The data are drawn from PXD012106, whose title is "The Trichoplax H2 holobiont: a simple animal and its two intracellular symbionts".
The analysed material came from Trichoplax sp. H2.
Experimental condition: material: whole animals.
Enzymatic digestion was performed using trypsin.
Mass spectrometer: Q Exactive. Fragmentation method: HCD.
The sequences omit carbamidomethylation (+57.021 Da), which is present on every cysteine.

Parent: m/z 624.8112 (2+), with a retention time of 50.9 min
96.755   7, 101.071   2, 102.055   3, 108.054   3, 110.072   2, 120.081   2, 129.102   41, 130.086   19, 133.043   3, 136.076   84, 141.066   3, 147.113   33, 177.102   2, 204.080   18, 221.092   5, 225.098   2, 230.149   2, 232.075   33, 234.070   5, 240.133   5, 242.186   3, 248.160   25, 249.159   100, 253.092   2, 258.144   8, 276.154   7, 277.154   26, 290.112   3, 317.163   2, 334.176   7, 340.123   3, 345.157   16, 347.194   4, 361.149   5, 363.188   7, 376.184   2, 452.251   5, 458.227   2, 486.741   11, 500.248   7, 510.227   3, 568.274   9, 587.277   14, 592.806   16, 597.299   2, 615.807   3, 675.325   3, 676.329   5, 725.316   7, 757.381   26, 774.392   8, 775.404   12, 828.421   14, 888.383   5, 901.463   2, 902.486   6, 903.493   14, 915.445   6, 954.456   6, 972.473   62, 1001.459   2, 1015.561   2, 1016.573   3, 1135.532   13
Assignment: IYGSAGISHDTK (prob. 90%)
Elemental formula: C54H85N15O19
Mass error: -5.4 ppm
Explained intensity: 72%
Cleavages seen: 10 of 11
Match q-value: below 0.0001
Source protein: PLAT domain-containing protein (TRIADDRAFT_64060, B3S1S4)
Location: 386-397
Observed mass: 1247.608 Da
Order not shown by the fragments: G6-I7
Peaks accounted for: {"147.113": "y1", "248.160": "y2", "363.188": "y3", "500.248": "y4", "587.277": "y5", "757.381": "y7", "828.421": "y8", "915.445": "y9", "458.227": "y9 2+", "972.473": "y10", "486.741": "y10 2+", "1135.532": "y11", "568.274": "y11 2+", "277.154": "b2", "334.176": "b3", "1001.459": "b10", "129.102": "y1-H2O", "130.086": "y1-NH3", "230.149": "y2-H2O", "954.456": "y10-H2O", "249.159": "a2", "615.807": "precursor-H2O 2+", "221.092": "int(YG)", "225.098": "int(SH)", "240.133": "int(GIS-H2O)", "253.092": "int(HD)", "258.144": "int(GIS)", "340.123": "int(SHD)", "110.072": "H immonium", "136.076": "Y immonium"}